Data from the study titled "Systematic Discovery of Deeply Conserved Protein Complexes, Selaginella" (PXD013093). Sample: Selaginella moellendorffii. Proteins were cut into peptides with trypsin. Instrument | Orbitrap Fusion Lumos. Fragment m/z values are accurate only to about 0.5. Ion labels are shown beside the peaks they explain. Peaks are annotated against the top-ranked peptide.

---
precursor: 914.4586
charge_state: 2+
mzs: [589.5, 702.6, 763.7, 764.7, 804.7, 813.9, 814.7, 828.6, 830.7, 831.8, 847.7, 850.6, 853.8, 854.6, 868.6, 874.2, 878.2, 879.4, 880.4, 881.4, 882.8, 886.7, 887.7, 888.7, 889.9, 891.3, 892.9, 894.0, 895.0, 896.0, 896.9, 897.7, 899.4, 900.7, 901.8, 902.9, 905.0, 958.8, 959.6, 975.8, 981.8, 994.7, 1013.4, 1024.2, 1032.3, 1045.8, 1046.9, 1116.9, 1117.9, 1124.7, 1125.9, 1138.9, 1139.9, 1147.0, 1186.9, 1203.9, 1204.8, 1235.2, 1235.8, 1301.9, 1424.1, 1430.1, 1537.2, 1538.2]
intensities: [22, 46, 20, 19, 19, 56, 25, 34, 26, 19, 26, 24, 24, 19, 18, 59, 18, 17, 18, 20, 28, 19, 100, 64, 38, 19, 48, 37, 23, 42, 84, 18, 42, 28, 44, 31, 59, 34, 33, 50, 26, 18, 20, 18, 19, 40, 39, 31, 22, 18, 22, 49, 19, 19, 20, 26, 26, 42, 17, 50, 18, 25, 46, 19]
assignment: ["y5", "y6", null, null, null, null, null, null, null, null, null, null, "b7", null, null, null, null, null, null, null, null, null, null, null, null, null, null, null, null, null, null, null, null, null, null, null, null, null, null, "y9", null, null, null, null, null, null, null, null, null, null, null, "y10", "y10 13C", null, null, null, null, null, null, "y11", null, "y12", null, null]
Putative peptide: VDAIQYYTDGINQISK, fairly high
Calculated mass: 1826.9050 Da | Cleavages seen: 6 of 15 | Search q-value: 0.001 | Measured neutral mass: 1826.903 Da